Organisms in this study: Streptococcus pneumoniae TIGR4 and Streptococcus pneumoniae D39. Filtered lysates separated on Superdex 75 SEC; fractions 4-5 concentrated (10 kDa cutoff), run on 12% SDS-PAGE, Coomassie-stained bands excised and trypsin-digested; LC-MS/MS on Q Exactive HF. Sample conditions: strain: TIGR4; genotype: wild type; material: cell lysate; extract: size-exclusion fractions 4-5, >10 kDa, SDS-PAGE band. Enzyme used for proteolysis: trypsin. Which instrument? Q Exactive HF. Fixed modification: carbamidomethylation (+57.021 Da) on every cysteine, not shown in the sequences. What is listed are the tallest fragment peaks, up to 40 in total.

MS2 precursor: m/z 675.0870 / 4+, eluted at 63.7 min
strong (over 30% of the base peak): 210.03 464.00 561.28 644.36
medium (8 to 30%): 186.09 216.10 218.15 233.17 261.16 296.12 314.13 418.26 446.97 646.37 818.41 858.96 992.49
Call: NASGAQDAHEAIRPSSVFNTPESIAK
Conf.: tentative, 60%
Alternatives: none
Neutral mass: 2696.319 Da
Peak labels: b2 at 186.09; y2 at 218.15; y6 at 644.36; y16 2+ at 858.96